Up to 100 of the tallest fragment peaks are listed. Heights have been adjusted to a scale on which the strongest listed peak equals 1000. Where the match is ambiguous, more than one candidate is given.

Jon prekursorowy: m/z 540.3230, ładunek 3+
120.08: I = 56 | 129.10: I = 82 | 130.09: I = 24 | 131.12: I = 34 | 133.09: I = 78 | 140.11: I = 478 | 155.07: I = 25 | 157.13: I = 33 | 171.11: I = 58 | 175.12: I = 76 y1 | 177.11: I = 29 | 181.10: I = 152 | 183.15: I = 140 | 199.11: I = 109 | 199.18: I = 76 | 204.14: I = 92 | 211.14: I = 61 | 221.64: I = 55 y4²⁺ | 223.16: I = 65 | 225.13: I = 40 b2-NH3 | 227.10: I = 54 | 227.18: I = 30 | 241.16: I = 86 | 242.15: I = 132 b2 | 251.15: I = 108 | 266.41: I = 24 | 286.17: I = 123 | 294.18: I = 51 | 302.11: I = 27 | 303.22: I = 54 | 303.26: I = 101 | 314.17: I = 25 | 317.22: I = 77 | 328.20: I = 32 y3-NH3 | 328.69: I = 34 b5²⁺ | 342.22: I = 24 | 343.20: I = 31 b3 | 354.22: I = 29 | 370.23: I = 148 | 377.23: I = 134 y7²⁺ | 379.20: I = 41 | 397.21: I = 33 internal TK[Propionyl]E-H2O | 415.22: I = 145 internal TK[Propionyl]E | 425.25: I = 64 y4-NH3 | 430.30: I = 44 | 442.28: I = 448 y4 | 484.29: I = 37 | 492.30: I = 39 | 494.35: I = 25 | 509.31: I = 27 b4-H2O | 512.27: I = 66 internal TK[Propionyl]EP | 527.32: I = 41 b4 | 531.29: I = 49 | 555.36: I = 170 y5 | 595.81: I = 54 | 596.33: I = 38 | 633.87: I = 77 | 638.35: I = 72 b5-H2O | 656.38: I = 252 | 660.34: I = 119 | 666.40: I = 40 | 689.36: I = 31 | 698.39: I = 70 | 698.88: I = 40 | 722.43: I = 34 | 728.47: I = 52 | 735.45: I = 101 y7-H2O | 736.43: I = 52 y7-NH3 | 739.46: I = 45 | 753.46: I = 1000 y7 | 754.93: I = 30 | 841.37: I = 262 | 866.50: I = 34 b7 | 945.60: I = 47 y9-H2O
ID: IQTK[Propionyl]EPLPTLPLGR
Probability correct: 90%
Mods: propionylation on K4; Molecular formula: C74H127N19O21; Monoisotopic mass: 1617.9454 Da; Matched intensity: 42%; Precursor neutral mass: 1617.947 Da; Order not fixed by the main ion series: I1-Q2, P6-L7, P8-T9, P11-G13

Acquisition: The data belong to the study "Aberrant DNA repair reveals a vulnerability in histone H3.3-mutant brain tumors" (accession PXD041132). Species of origin: Homo sapiens. Recorded for this sample: strain: U2OS; material: cells (histone gel bands from total extract). The proteins had been digested by trypsin. Note that the data were acquired on Q Exactive HF with HCD fragmentation.